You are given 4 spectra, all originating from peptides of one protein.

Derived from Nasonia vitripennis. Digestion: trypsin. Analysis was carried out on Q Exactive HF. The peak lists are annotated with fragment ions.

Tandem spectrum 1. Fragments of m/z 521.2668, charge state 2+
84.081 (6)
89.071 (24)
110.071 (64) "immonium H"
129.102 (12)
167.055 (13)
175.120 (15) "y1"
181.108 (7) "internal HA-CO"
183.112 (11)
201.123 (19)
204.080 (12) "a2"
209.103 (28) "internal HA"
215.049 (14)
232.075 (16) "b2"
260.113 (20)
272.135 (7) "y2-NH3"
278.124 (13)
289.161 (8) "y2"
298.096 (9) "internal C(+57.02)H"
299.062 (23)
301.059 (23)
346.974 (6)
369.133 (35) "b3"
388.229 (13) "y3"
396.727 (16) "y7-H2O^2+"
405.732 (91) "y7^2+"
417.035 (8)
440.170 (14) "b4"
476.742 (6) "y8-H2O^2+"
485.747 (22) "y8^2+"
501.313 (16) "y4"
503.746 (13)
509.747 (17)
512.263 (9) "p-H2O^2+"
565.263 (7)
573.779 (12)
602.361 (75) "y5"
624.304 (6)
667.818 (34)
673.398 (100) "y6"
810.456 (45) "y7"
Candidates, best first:
1. AC(+57.02)HATIVNR 99%

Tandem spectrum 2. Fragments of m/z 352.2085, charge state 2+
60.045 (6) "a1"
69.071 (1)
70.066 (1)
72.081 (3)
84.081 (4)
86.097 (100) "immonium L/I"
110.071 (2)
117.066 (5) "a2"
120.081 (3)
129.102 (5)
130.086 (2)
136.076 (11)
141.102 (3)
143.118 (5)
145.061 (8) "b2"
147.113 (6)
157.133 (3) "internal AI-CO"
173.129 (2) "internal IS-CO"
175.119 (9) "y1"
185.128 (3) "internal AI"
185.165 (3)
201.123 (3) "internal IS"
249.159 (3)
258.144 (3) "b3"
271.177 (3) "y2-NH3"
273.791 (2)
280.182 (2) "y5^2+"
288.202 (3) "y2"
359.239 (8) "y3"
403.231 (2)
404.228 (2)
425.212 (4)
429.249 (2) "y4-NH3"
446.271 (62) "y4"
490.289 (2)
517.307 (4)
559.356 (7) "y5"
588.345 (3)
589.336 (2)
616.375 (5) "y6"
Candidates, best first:
1. SGISAIR 99%

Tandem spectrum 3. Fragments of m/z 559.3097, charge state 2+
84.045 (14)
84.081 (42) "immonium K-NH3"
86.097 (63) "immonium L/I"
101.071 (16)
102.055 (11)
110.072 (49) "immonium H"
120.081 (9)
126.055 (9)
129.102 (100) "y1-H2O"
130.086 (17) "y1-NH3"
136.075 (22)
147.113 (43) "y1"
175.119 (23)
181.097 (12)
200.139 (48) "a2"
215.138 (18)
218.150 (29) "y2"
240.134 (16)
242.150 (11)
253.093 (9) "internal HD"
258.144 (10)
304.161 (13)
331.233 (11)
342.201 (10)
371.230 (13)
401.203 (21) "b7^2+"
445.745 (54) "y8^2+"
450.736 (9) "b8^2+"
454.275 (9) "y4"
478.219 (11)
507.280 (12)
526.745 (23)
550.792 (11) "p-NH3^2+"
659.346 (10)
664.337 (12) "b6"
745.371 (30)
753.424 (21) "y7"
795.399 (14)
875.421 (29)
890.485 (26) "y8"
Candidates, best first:
1. NIHDALHVAK 99%

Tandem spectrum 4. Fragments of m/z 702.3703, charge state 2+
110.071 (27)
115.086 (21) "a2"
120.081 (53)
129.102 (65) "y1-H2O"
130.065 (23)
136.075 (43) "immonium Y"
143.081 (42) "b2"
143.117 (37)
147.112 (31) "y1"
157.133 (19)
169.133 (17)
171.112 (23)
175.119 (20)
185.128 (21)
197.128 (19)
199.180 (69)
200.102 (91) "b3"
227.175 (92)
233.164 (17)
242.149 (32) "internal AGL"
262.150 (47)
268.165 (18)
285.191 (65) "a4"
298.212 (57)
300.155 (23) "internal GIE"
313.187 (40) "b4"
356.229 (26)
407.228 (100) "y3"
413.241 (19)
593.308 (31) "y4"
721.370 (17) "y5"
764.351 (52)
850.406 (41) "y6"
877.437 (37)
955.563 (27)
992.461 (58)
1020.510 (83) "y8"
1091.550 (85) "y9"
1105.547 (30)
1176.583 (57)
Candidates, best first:
1. AAGLAGIEQWPYK 99%

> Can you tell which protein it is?
T-complex protein 1 subunit gamma (A0A7M6UMW5).

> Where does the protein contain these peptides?
SGISAIR (310-316), ACHATIVNR (329-337), NIHDALHVAK (393-402), AAGLAGIEQWPYK (429-441).

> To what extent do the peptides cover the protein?
Covered: 39 of 550 residues = 7%.